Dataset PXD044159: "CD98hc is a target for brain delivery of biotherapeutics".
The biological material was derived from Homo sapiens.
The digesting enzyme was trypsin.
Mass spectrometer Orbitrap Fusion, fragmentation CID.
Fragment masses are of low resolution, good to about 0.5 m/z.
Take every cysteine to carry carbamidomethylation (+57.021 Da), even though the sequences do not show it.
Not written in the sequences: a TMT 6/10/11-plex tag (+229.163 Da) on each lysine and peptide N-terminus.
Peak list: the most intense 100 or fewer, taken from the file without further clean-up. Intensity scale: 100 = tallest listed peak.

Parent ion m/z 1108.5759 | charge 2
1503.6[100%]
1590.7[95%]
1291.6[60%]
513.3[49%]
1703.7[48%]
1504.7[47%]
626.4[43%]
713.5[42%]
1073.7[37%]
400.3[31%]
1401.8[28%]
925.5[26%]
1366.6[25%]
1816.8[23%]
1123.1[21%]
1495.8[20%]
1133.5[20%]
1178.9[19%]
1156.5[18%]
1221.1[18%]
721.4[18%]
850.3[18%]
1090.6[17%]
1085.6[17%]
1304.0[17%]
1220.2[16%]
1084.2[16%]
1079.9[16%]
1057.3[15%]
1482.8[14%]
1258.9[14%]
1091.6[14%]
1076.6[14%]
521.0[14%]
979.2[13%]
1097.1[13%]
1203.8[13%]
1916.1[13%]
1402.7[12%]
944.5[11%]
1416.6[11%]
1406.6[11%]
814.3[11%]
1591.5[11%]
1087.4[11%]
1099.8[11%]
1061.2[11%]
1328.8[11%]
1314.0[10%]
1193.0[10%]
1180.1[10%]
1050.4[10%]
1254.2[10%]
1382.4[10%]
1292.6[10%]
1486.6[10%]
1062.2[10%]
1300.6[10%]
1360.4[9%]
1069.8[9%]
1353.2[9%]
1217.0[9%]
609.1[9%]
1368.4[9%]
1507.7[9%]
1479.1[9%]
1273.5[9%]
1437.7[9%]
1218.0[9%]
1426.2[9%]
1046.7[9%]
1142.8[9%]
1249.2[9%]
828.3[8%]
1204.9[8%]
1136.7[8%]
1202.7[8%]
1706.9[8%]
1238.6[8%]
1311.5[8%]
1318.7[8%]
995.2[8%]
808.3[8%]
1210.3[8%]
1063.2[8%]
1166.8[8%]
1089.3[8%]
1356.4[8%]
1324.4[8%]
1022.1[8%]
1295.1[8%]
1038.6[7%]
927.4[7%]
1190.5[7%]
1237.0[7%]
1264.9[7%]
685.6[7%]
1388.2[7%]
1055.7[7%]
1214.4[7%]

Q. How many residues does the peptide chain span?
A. A total of 17 residues.

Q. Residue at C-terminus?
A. Arginine, i.e. R.

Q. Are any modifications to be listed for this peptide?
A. No reportable modification.

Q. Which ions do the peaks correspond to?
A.
1503.6,y12
1590.7,y13
1291.6,y10
513.3,b3
1703.7,y14
1504.7,y12 M+1
626.4,b4
713.5,b5
400.3,b2
925.5,b7
1366.6,b11
1816.8,y15
1495.8,b12
721.4,y5
850.3,y6
1916.1,y16
1406.6,y11
1591.5,y13 M+1
1050.4,y8
1292.6,y10 M+1
1166.8,b9
1038.6,b8
685.6,a5

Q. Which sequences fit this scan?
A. AVLLSPDLQAEEWSCLR
Est. probability: 90%

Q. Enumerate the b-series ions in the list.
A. b2, b3, b4, b5, b7, b8, b9, b11 and b12.

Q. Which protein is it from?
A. MAM domain-containing protein 2 (MAMDC2, Q7Z304), residues 66 to 82.

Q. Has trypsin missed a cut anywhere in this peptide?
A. The peptide contains none.

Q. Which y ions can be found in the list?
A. y5, y6, y8, y10, y11, y12, y13, y14, y15 and y16.